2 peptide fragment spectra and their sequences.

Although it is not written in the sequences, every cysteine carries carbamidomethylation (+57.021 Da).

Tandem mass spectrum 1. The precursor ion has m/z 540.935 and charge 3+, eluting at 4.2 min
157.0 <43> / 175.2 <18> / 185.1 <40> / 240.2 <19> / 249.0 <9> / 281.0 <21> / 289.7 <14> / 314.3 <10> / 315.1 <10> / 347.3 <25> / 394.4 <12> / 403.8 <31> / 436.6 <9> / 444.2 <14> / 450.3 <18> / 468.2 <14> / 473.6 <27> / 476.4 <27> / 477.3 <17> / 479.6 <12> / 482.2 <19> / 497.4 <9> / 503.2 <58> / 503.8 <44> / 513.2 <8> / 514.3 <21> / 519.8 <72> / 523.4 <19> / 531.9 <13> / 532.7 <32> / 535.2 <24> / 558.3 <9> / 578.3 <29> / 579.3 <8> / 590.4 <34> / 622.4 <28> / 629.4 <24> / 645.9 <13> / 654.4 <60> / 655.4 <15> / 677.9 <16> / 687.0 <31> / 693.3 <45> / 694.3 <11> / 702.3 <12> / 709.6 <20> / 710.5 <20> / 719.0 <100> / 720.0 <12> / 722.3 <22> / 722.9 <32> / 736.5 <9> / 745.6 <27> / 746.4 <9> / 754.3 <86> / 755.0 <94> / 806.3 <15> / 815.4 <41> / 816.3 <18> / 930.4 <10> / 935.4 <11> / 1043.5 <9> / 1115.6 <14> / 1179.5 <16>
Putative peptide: IAEKDEEIDQM(+15.99)KR, probability 0.99
Formula: C66H113N19O26S
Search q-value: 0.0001
Fragment ions: 157.0 a2 or y1-H2O, 175.2 y1, 185.1 b2, 289.7 y4 2+, 314.3 b3, 347.3 y5 2+, 403.8 y6 2+, 436.6 y10 3+, 450.3 y3, 468.2 y7 2+, 503.2 y12 3+, 513.2 b9-H2O 2+, 532.7 y8 2+, 535.2 precursor-H2O 3+, 578.3 y4, 579.3 y4 iso1, 590.4 y9 2+, 654.4 y10 2+, 693.3 y5, 694.3 y5 iso1, 719.0 y11 2+, 754.3 y12 2+, 806.3 y6, 815.4 b7, 816.3 b7 iso1, 935.4 y7, 1043.5 b9, 1179.5 y9

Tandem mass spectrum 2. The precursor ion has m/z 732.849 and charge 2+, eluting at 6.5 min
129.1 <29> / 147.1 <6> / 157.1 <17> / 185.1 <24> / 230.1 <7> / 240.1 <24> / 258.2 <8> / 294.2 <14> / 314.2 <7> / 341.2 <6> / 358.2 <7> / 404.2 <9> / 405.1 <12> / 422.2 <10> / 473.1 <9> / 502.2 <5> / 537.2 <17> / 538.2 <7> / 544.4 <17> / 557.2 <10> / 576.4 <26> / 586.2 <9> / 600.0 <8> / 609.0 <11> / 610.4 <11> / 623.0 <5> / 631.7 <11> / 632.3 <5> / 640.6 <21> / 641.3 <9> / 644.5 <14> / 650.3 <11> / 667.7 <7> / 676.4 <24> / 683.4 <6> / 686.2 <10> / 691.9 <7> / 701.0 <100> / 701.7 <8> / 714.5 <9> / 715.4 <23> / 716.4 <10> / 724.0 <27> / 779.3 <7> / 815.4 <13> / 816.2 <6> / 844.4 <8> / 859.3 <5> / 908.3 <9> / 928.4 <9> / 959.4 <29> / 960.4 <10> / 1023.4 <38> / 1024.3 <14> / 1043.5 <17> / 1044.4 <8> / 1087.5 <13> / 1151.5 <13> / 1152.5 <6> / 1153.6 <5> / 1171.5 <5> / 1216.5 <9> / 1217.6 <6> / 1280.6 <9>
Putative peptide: IAEKDEEIDQM(+15.99)K, probability 0.99
Formula: C60H101N15O25S
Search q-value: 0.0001
Fragment ions: 129.1 y1-H2O, 147.1 y1, 157.1 a2, 185.1 b2, 294.2 y2, 314.2 b3, 404.2 y3-H2O, 405.1 y3-NH3, 422.2 y3, 537.2 y4, 538.2 y4 iso1, 557.2 b5, 576.4 y9 2+, 632.3 y5-H2O, 650.3 y5, 676.4 y11 2+, 686.2 b6, 724.0 precursor-H2O 2+, 779.3 y6, 815.4 b7, 908.3 y7, 928.4 b8, 1023.4 y8, 1024.3 y8 iso1, 1043.5 b9, 1044.4 b9 iso1, 1151.5 y9, 1152.5 y9 iso1, 1171.5 b10, 1280.6 y10

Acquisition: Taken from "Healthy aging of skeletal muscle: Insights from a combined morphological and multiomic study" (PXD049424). Derived from Homo sapiens. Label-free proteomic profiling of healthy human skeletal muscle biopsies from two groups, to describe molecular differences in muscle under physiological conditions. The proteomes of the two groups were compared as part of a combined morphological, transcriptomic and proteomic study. Sample conditions: material: skeletal muscle biopsy; clinical group: healthy (no neuromuscular disorder); extract: whole tissue protein lysate, tryptic digest. Proteolysis: trypsin. Fragment spectra were generated by HCD and measured on Orbitrap Fusion Lumos. Fragments were measured at unit resolution, so match them within 0.5 m/z.